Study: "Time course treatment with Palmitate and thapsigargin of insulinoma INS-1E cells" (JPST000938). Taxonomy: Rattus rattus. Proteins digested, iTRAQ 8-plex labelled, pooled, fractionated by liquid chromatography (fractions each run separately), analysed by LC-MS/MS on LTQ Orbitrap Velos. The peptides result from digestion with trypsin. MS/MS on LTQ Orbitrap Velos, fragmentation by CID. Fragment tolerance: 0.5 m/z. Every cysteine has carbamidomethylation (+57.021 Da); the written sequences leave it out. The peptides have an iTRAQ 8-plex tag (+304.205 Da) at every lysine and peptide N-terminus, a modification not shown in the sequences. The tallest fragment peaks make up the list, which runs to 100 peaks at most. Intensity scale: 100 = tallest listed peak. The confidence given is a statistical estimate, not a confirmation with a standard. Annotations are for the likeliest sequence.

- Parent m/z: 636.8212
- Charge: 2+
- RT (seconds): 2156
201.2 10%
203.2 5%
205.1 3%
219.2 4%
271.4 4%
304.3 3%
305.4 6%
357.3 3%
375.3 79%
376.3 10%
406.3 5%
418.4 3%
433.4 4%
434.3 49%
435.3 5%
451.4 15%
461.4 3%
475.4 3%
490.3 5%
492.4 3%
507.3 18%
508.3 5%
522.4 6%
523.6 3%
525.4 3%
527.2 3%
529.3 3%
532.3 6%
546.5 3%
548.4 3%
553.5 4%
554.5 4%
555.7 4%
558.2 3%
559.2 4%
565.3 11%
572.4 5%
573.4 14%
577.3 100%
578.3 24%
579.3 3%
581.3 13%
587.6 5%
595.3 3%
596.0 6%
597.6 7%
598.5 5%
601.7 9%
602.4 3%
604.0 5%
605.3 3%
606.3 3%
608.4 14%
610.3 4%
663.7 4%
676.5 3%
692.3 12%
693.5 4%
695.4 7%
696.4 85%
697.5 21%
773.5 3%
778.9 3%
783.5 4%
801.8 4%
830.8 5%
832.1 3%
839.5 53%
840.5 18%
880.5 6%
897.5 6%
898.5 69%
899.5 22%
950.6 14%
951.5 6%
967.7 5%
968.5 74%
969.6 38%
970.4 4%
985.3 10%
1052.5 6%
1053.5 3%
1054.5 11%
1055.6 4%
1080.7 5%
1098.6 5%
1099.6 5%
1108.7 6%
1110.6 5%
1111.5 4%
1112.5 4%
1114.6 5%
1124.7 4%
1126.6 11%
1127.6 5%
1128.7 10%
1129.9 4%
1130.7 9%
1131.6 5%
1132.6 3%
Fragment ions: 375.3 -> y3 +SLR; 490.3 -> y4 +D; 577.3 -> y5 +S; 692.3 -> y6 +D; 839.5 -> y7 +F; 434.3 -> b1 +E; 581.3 -> b2 +F; 696.4 -> b3 +D; 783.5 -> b4 +S; 898.5 -> b5 +D; 985.3 -> b6 +S; 1098.6 -> b7 +L; 357.3 -> y3-18; 406.3 -> a1; 376.3 -> y3 isotope; 435.3 -> b1 isotope; 578.3 -> y5 isotope; 697.5 -> b3 isotope; 840.5 -> y7 isotope; 899.5 -> b5 isotope
Sequences that fit:
1. EFDSDSLR	0.99
Calculated mass: 1271.6300 Da | Precursor mass error: -1.7 ppm | Explained intensity: 52% | Bonds covered: 7 of 7 | Order not shown by the fragments: none